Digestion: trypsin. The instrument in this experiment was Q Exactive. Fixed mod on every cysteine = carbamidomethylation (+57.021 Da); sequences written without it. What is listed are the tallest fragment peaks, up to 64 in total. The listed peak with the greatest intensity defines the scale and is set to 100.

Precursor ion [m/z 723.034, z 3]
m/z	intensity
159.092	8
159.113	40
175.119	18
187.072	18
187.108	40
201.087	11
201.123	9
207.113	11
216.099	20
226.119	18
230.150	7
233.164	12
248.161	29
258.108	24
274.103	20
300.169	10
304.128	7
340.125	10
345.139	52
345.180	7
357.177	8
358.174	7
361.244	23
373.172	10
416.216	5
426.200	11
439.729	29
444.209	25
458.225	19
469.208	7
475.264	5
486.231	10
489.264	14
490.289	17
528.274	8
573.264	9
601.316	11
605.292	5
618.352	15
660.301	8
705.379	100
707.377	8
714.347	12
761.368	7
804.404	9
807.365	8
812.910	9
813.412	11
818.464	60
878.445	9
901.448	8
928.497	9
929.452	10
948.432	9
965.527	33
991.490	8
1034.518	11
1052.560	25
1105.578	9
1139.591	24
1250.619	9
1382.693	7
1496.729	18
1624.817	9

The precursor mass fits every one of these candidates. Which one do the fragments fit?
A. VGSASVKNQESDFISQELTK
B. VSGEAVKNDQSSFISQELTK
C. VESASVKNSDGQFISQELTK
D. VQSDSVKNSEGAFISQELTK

Option: B; peptide: VSGEAVKNDQSSFISQELTK.

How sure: 99%
Peak identities:
159.113  a2
187.072  int GE
187.108  b2
201.087  int EA
201.123  int IS
216.099  int QS
226.119  b3-H2O
230.150  y2-H2O
248.161  y2
258.108  int QE
274.103  int SGE
345.139  int SQE
345.180  a4
357.177  int GEAV
358.174  int KND
361.244  y3
373.172  b4
416.216  a5
426.200  b5-H2O
444.209  b5
458.225  int ISQE
486.231  int KNDQ
490.289  y4
601.316  y5-NH3
618.352  y5
705.379  y6
804.404  y14-NH3++
812.910  y14++
813.412  y14++ iso1
818.464  y7
965.527  y8
1034.518  y19++
1052.560  y9
1139.591  y10
1250.619  y11-NH3
1382.693  y12
1496.729  y13
1624.817  y14